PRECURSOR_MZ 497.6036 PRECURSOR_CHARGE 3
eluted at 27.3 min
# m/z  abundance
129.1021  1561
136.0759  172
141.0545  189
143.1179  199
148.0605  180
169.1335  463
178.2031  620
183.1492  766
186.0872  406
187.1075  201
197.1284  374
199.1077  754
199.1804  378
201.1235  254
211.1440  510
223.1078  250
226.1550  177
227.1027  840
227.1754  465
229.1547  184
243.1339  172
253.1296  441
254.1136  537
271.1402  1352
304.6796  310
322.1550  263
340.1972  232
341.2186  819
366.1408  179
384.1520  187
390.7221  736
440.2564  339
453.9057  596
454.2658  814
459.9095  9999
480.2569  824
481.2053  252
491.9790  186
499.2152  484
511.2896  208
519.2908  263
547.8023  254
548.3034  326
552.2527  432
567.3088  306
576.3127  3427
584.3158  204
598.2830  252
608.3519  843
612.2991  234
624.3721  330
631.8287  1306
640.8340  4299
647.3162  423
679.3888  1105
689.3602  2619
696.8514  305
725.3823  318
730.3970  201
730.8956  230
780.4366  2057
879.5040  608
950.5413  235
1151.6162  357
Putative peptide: LPEGGSAVTAKTRFG - 99%
Modified residues: none
Elemental formula: C65H107N19O21
Calculated monoisotopic mass: 1489.7889 Da
Intensity explained: 71%
Backbone bonds with an ion: 12 of 14
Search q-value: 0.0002
Source protein: Glycine cleavage system H protein (LOC112272785, A0A7I4F9V8)
Location: 93-107
Measured neutral mass: 1489.789 Da
Residues whose order the peaks leave open: T12-R13, F14-G15
Matched peaks: a2 (183.1492), PE-28 internal (199.1077), VT internal (201.1235), b2 (211.1440), y2 (223.1078), PE internal (227.1027), y5^2+ (304.6796), y6^2+ (340.1972), y7^2+ (390.7221), y8^2+ (440.2564), y14^3+ (459.9095), y4 (480.2569), PEGGSA internal (499.2152), y10^2+ (519.2908), y11^2+ (547.8023), y11^2+ M+1 (548.3034), y12-18^2+ (567.3088), y12^2+ (576.3127), y5 (608.3519), b7 (612.2991), y13-18^2+ (631.8287), y13^2+ (640.8340), y6 (679.3888), y14^2+ (689.3602), y7 (780.4366), y8 (879.5040), y9 (950.5413), y12 (1151.6162)

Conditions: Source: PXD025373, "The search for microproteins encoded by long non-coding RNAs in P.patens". The sample under study is from Physcomitrium patens. Sample conditions: material: gametophore; extract: endogenous peptides. Note that the peptides were measured with no protease digestion. Acquired on Q Exactive HF with HCD.